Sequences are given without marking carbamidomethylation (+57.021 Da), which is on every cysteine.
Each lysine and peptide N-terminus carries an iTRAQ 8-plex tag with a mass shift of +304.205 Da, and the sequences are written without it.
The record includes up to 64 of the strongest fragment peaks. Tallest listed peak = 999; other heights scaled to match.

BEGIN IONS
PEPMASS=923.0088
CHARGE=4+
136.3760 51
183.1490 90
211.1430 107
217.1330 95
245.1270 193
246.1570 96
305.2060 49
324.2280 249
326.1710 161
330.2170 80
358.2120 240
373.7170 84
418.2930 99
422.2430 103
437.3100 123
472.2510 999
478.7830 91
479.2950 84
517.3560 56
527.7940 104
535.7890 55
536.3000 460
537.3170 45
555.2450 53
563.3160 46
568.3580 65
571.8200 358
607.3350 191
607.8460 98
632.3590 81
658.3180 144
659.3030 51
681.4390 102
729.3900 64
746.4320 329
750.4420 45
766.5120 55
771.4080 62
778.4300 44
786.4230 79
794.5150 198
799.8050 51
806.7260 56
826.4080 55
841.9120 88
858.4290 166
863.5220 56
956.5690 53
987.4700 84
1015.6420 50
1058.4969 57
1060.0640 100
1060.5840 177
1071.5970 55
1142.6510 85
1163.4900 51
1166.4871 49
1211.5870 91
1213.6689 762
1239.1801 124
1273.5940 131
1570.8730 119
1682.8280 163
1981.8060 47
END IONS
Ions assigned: {"472.2510": "y4", "1213.6689": "b9", "746.4320": "b4", "324.2280": "internal LPL", "358.2120": "internal PFL", "245.1270": "internal PF", "858.4290": "y8", "1682.8280": "y16", "326.1710": "internal PLD", "658.3180": "y6", "1273.5940": "y12", "437.3100": "internal LPLL", "1570.8730": "b12", "211.1430": "internal PL", "1060.0640": "y20²⁺", "418.2930": "b1", "246.1570": "y2", "217.1330": "internal PF-CO", "183.1490": "internal PL-CO", "841.9120": "y16²⁺", "1142.6510": "b8", "987.4700": "y9", "771.4080": "y7", "1058.4969": "y10", "517.3560": "b2", "1071.5970": "b7", "956.5690": "b6"}
Leading candidate: LVDNPLDAAPFLPLLLPALQTNAESIADPEAR (confidence 0.99)
Mods: only the fixed ones; Formula: C160[13C]7H270N41[15N]O51; Theoretical neutral mass: 3688.0030 Da; Error: +0.8 ppm; Explained intensity: 58%; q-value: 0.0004; Source protein: ABC transporter domain-containing protein (PHATRDRAFT_27838, B7G0T6); Residues: 260-291; Species: Phaeodactylum tricornutum

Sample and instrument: The sample is from Phaeodactylum tricornutum. Conditions of this sample: material: cells. The proteins underwent trypsin digestion. The mass spectrometer was LTQ Orbitrap Velos.